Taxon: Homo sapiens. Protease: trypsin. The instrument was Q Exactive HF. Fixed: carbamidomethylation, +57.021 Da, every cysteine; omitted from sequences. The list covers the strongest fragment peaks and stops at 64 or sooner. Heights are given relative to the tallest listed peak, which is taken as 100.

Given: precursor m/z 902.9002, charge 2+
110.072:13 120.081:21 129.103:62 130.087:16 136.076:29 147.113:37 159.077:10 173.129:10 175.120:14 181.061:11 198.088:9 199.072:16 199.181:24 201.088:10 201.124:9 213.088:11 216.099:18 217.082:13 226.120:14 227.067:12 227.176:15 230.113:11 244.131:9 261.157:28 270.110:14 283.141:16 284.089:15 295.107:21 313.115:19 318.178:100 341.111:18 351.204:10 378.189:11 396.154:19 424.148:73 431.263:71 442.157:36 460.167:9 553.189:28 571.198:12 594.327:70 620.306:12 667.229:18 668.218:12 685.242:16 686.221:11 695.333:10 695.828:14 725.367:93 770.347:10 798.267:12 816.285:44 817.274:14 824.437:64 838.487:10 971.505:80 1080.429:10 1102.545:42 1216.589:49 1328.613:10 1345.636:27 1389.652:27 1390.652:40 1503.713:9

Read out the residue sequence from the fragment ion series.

The precursor's neutral mass is 1803.786 Da, given m/z 902.9002 and charge 2+.

y series | from C-terminus | start H2O + H+ (19.018):
y1 147.113: +128.095 = K
y2 261.157: +114.044 = N
y3 318.178: +57.021 = G
y4 431.263: +113.085 = L/I
y5 594.327: +163.064 = Y
y6 725.367: +131.040 = M
y7 824.437: +99.070 = V
y8 971.505: +147.068 = F
y9 1102.545: +131.040 = M
y10 1216.589: +114.044 = N
y11 1345.636: +129.047 = E
y13 1503.713: +158.077 = a gap that could be A + S, or G + T
MH+ exceeds the last y ion by 301.08, corresponding to residues left unassigned

The b ladder begins at 1.007 (a proton) and is read from the N-terminus:
b? 460.167: +459.160 = residues left unassigned
b? 1080.429: +620.262 = residues left unassigned

The steps fix <gap 301.08><gap 158.077>ENMFVMYLGNK, where a mass stands for residues that they leave open. L stands for leucine or isoleucine, which have the same mass.

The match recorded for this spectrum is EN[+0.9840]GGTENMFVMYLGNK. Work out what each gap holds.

EN[+0.9840]G accounts for the 301.08 gap (calc. 301.091).
GT accounts for the 158.077 gap (calc. 158.069).
Its calculated mass is 1803.781 Da, and the precursor gives 1803.786.

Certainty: 0.98
Matched peaks: {"y1": 147.11, "y2": 261.16, "y3": 318.18, "y4": 431.26, "y5": 594.33, "y6": 725.37, "y7": 824.44, "y8": 971.51, "y9": 1102.55, "y10": 1216.59, "y11": 1345.64, "y13": 1503.71, "b5": 460.17, "b10": 1080.43, "y1-H2O": 129.10, "y1-NH3": 130.09, "y2-NH3": 244.13, "y11-NH3": 1328.61, "b2-H2O": 227.07, "b3-H2O": 284.09, "b4-H2O": 341.11, "b5-H2O": 442.16, "b6-H2O": 571.20, "b7-H2O": 685.24, "b8-H2O": 816.29, "b8-NH3": 817.27, "a2": 217.08, "int(GT)": 159.08, "int(GGT-H2O)": 198.09, "int(GGT)": 216.10, "int(MFV)": 378.19, "Imm-F": 120.08, "Imm-Y": 136.08}